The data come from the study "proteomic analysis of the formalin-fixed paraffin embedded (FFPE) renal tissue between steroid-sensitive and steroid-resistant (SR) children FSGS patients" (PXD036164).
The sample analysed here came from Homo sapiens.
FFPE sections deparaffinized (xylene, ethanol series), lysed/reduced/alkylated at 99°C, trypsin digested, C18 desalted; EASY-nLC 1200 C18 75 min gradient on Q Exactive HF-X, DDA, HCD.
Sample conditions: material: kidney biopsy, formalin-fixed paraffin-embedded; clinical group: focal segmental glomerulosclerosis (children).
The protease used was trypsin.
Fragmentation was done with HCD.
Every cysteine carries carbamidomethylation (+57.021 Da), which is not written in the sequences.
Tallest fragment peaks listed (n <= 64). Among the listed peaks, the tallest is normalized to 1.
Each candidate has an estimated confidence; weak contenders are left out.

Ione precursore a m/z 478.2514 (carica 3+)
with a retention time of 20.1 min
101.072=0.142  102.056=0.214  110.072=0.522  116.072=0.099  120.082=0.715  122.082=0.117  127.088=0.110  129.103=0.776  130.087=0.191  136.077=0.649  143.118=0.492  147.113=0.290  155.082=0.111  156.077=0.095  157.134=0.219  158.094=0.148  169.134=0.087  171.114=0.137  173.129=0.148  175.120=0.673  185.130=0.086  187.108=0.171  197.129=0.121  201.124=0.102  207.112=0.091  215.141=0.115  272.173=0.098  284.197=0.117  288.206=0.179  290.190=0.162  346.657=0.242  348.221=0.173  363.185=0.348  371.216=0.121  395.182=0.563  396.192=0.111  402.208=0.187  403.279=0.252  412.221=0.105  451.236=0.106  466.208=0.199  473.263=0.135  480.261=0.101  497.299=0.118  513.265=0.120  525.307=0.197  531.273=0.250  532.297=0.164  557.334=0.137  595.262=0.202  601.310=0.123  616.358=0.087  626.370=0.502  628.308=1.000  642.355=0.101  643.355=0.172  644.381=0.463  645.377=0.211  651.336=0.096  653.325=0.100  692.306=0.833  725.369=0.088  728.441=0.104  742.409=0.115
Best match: FK[Methyl]IPGSPPESM[Oxidation]GR - strong
Precursor error: +10.0 ppm; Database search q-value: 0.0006; Residues the ladder does not order: F1-K2, I3-G5, S10-M11
Labelled peaks: {"102.056": "imm. E", "120.082": "imm. F", "158.094": "y1-NH3", "175.120": "y1", "272.173": "b2-H2O", "290.190": "b2", "346.657": "y6^2", "363.185": "y7-CH4SO^2", "371.216": "b7^2", "395.182": "y7^2", "466.208": "y4", "557.334": "b5", "595.262": "y5", "601.310": "b11^2", "626.370": "b6-H2O", "628.308": "y6-CH4SO", "644.381": "b6", "692.306": "y6"}